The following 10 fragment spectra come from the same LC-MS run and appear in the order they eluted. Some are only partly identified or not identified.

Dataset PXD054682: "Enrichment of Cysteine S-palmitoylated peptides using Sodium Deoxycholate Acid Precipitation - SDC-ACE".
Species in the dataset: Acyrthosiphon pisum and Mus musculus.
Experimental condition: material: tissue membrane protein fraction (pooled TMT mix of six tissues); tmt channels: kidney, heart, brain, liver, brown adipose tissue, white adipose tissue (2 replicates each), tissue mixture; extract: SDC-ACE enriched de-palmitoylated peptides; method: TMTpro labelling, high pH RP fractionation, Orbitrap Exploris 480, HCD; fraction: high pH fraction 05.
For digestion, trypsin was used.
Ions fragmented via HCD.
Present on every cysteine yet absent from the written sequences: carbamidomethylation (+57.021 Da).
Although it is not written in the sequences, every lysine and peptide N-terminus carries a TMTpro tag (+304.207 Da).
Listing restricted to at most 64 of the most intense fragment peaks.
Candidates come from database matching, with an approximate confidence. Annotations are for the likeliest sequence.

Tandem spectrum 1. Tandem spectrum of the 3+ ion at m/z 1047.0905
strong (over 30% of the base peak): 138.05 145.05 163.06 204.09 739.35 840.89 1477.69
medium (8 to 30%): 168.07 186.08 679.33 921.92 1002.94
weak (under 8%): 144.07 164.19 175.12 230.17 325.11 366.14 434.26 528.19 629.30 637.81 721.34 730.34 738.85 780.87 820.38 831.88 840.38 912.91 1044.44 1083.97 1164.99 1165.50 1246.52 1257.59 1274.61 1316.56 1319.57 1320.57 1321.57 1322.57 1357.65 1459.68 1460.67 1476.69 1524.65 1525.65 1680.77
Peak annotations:
- 739.35: Y1(2+)
- 840.89: Y2(2+)
- 204.09: HexNAc
- 1477.69: Y1
- 138.05: HexNAc fragment
- 921.92: Y3(2+)
- 168.07: HexNAc-2H2O
- 1002.94: Y4(2+)
- 186.08: HexNAc-H2O
- 366.14: HexHexNAc
- 1083.97: Y5(2+)
- 637.81: Y0(2+)
- 1274.61: Y0
- 144.07: HexNAc fragment
- 1680.77: Y2
- 434.26: b1
- 175.12: y1
- 528.19: Hex2HexNAc
Assignment: EQN(HexNAc2Hex9)YTCR
Match confidence: 0.90
Competing matches: none
Monoisotopic mass: 3138.2387 Da | Precursor mass error: +3.5 ppm | Residues the ladder does not order: Q2-C6

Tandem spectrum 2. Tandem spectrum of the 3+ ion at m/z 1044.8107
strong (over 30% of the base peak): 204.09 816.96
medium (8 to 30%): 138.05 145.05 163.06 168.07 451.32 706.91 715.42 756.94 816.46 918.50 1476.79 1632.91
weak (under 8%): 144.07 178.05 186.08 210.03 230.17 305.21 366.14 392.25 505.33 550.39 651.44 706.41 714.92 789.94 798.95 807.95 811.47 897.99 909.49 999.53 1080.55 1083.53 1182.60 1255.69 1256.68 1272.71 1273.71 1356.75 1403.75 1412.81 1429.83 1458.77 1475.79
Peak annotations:
- 816.96: Y1(2+)
- 204.09: HexNAc
- 138.05: HexNAc fragment
- 715.42: Y0(2+)
- 918.50: Y2(2+)
- 168.07: HexNAc-2H2O
- 1632.91: Y1
- 451.32: y1
- 186.08: HexNAc-H2O
- 999.53: Y3(2+)
- 366.14: HexHexNAc
- 1429.83: Y0
- 550.39: y2
- 144.07: HexNAc fragment
- 811.47: y4
- 651.44: y3
- 1080.55: Y4(2+)
- 392.25: b1
- 505.33: b2
- 305.21: whole tag
Assignment: SLN(HexNAc2Hex8)CTVK
Match confidence: 0.90
Competing matches: none
Monoisotopic mass: 3131.4069 Da | Precursor mass error: +1.1 ppm | Residues the ladder does not order: none

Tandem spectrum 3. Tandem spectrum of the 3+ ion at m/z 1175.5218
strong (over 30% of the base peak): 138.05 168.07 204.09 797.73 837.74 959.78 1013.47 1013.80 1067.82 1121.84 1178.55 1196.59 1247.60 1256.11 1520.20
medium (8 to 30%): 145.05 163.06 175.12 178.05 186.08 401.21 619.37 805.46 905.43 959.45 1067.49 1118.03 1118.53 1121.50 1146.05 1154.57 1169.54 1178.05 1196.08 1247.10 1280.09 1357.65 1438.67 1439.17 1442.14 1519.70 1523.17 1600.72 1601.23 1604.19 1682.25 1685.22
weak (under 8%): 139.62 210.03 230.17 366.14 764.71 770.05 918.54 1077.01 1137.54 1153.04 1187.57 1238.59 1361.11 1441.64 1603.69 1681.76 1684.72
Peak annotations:
- 1256.11: Y1(2+)
- 138.05: HexNAc fragment
- 1013.80: Y4(3+) isotope
- 1520.20: Y4(2+) isotope
- 204.09: HexNAc
- 1067.82: Y5(3+) isotope
- 837.74: Y1(3+)
- 168.07: HexNAc-2H2O
- 959.78: Y3(3+) isotope
- 1013.47: Y4(3+)
- 1519.70: Y4(2+)
- 175.12: y1
- 1439.17: Y3(2+) isotope
- 1067.49: Y5(3+)
- 1601.23: Y5(2+) isotope
- 186.08: HexNAc-H2O
- 1357.65: Y2(2+)
- 905.43: Y2(3+)
- 959.45: Y3(3+)
- 1154.57: Y0(2+)
- 401.21: y3
- 1438.67: Y3(2+)
- 619.37: b4
- 1600.72: Y5(2+)
- 805.46: b5
- 366.14: HexHexNAc
- 918.54: b6
- 770.05: Y0(3+)
Assignment: GGSLWLN(HexNAc2Hex5)CSTNCPRPER
Match confidence: 0.90
Competing matches: none
Monoisotopic mass: 3523.5402 Da | Precursor mass error: +1.0 ppm | Taxon: Mus musculus | Residues the ladder does not order: G1-L4, N7-R14, P15-E16

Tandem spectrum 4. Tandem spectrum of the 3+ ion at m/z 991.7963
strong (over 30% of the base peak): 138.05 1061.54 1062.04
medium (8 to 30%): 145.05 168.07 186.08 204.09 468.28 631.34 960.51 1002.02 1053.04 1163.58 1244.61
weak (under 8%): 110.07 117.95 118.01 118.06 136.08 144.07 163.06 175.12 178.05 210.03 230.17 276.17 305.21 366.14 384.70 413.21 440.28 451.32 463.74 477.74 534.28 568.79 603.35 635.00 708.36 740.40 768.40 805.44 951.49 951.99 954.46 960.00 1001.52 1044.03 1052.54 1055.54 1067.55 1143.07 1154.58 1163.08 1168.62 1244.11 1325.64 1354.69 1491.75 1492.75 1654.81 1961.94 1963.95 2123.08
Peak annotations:
- 1062.04: Y1(2+) isotope
- 138.05: HexNAc fragment
- 1061.54: Y1(2+)
- 204.09: HexNAc
- 168.07: HexNAc-2H2O
- 468.28: b1
- 186.08: HexNAc-H2O
- 631.34: b2
- 960.51: Y0(2+) isotope
- 1163.08: Y2(2+)
- 110.07: imm H
- 477.74: b5(2+)
- 768.40: b3
- 960.00: Y0(2+)
- 175.12: y1
- 144.07: HexNAc fragment
- 1244.11: Y3(2+)
- 366.14: HexHexNAc
- 954.46: b5
- 413.21: b4(2+)
- 440.28: a1
- 534.28: b6(2+)
- 1154.58: b7
- 568.79: b7-H2O(2+)
- 384.70: b3(2+)
- 305.21: whole tag
- 1067.55: b6
- 603.35: a2
- 740.40: a3
- 136.08: imm Y
- 276.17: y2
Assignment: YYHGELSYLN(HexNAc2Hex4)VTR
Match confidence: 0.90
Competing matches: none
Monoisotopic mass: 2972.3610 Da | Precursor mass error: +2.0 ppm | Residues the ladder does not order: Y8-V11

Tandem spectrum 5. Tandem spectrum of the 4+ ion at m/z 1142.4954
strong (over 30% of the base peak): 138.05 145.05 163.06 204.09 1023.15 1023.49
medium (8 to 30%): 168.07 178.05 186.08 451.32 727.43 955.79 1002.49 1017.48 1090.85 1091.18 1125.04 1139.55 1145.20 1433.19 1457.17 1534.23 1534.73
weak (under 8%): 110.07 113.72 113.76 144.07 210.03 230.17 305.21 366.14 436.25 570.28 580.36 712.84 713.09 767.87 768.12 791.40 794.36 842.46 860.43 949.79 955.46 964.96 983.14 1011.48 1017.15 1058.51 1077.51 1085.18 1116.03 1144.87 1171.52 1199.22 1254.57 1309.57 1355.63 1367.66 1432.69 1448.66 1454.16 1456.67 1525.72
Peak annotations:
- 1023.49: Y1(3+) isotope
- 204.09: HexNAc
- 138.05: HexNAc fragment
- 1023.15: Y1(3+)
- 1534.73: Y1(2+) isotope
- 1091.18: Y2(3+) isotope
- 168.07: HexNAc-2H2O
- 1139.55: y6
- 955.79: Y0(3+) isotope
- 186.08: HexNAc-H2O
- 1145.20: Y3(3+) isotope
- 727.43: y3
- 1534.23: Y1(2+)
- 1090.85: Y2(3+)
- 1002.49: y5
- 451.32: y1
- 1433.19: Y0(2+) isotope
- 366.14: HexHexNAc
- 842.46: y4
- 955.46: Y0(3+)
- 570.28: y6(2+)
- 1254.57: y7
- 580.36: y2
- 436.25: b1
- 110.07: imm H
- 791.40: y10(2+)
- 1367.66: y8
- 1144.87: Y3(3+)
- 144.07: HexNAc fragment
- 305.21: whole tag
- 1432.69: Y0(2+)
Assignment: MYN(HexNAc2Hex8)CTATHTLLDHCDFEK
Match confidence: 0.90
Competing matches: none
Monoisotopic mass: 4565.9402 Da | Precursor mass error: +2.7 ppm | Taxon: Mus musculus | Residues the ladder does not order: Y2-H8, T9-L10

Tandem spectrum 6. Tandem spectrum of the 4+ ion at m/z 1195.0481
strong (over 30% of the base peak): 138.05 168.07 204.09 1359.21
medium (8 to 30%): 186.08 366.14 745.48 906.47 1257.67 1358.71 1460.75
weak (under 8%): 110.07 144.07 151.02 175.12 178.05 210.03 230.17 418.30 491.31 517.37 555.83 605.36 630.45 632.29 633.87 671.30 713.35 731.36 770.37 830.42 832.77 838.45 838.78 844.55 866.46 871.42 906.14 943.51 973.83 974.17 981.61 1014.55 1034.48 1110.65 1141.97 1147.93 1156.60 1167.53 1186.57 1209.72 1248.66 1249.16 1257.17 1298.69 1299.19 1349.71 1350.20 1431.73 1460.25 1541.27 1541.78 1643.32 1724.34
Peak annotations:
- 138.05: HexNAc fragment
- 204.09: HexNAc
- 168.07: HexNAc-2H2O
- 1359.21: Y1(2+) isotope
- 186.08: HexNAc-H2O
- 366.14: HexHexNAc
- 1358.71: Y1(2+)
- 906.47: Y1(3+) isotope
- 1460.75: Y2(2+) isotope
- 745.48: b4
- 1257.67: Y0(2+) isotope
- 906.14: Y1(3+)
- 144.07: HexNAc fragment
- 974.17: Y2(3+) isotope
- 838.78: Y0(3+) isotope
- 1460.25: Y2(2+)
- 1257.17: Y0(2+)
- 844.55: b5
- 555.83: b7(2+)
- 175.12: y1
- 1541.78: Y3(2+) isotope
- 671.30: y5
- 110.07: imm H
- 838.45: Y0(3+)
- 517.37: b2
- 605.36: b8(2+)
- 491.31: b6(2+)
- 418.30: b1
- 1110.65: b7
- 630.45: b3
- 633.87: b9(2+)
- 981.61: b6
- 1209.72: b8
- 871.42: y7
- 973.83: Y2(3+)
- 1431.73: Y1+Fuc(2+)
- 770.37: y6
- 1034.48: y8
- 1541.27: Y3(2+)
Assignment: LVIDVHEVGVNYTVACQHR carrying about 2264 Da of N-glycan of unsettled composition
Match confidence: 0.90
Competing matches: none

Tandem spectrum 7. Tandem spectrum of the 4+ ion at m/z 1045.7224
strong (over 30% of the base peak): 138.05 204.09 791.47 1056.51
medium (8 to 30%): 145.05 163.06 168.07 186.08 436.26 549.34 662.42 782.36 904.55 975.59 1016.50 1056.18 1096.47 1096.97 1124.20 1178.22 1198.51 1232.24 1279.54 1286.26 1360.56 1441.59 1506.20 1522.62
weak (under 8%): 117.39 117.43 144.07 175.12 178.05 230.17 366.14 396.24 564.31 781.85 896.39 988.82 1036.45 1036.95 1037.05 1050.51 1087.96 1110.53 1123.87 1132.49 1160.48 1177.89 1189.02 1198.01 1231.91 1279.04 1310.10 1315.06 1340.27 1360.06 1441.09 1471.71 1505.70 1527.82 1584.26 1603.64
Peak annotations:
- 791.47: b4
- 204.09: HexNAc
- 138.05: HexNAc fragment
- 1056.18: Y1(3+)
- 549.34: b2
- 662.42: b3
- 975.59: b6
- 436.26: b1
- 168.07: HexNAc-2H2O
- 904.55: b5
- 186.08: HexNAc-H2O
- 175.12: y1
- 1123.87: Y2(3+)
- 366.14: HexHexNAc
- 1231.91: Y4(3+)
- 1177.89: Y3(3+)
- 144.07: HexNAc fragment
Assignment: MILEIAPTSDNDFGRYN(HexNAc2Hex5)CTATNR
Match confidence: 0.90
Competing matches: none
Monoisotopic mass: 4178.8466 Da | Precursor mass error: +3.3 ppm | Taxon: Mus musculus | Residues the ladder does not order: P7-N22

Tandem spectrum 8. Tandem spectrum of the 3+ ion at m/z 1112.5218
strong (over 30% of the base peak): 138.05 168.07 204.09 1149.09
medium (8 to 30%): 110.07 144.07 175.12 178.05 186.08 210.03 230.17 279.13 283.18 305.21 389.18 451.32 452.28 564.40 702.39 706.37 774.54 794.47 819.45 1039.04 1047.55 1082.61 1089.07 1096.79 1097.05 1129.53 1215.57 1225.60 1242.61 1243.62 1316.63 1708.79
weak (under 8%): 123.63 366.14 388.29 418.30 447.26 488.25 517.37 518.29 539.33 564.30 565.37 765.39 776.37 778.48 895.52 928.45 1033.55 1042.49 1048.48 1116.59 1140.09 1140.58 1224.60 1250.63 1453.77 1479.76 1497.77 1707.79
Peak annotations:
- 204.09: HexNAc
- 138.05: HexNAc fragment
- 1149.09: Y1(2+)
- 168.07: HexNAc-2H2O
- 186.08: HexNAc-H2O
- 1047.55: Y0(2+)
- 1215.57: y10
- 305.21: whole tag
- 175.12: y1
- 144.07: HexNAc fragment
- 1316.63: y11
- 452.28: b1
- 1250.63: Y2(2+)
- 565.37: b2
- 776.37: y6
- 366.14: HexHexNAc
- 778.48: b4
Assignment: FLNVTPNVEVNVECR, glycosylated (about 1241 Da of glycan, composition uncertain)
Match confidence: 0.90
Competing matches: none

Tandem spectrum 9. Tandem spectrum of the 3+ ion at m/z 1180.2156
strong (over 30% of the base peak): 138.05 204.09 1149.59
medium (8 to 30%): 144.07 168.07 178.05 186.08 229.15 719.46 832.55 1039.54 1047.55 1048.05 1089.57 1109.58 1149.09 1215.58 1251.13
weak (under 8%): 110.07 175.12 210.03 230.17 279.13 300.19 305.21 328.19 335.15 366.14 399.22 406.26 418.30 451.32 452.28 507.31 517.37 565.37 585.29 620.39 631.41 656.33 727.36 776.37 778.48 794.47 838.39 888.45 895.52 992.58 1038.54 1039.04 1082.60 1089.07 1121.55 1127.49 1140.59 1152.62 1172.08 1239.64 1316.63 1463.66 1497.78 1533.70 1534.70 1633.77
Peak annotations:
- 204.09: HexNAc
- 138.05: HexNAc fragment
- 1149.59: Y1(2+) isotope
- 186.08: HexNAc-H2O
- 168.07: HexNAc-2H2O
- 1149.09: Y1(2+)
- 144.07: HexNAc fragment
- 1048.05: Y0(2+) isotope
- 1215.58: y10
- 1047.55: Y0(2+)
- 452.28: b1
- 328.19: int VEV
- 366.14: HexHexNAc
- 175.12: y1
- 1316.63: y11
- 305.21: whole tag
- 565.37: b2
- 776.37: y6
- 335.15: y2
- 778.48: b4
Assignment: FLNVTPNVEVNVECR, glycosylated (about 1445 Da of glycan, composition uncertain)
Match confidence: 0.90
Competing matches: none

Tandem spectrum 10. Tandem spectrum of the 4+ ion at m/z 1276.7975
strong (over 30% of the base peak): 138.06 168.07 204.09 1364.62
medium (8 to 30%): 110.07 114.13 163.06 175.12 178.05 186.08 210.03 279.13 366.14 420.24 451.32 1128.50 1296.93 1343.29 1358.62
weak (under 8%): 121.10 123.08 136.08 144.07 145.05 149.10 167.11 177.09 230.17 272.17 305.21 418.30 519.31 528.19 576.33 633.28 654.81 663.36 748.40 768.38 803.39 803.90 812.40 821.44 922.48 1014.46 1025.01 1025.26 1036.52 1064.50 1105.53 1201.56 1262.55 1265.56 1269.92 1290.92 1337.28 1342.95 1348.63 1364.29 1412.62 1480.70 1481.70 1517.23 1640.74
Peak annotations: none
Assignment: none found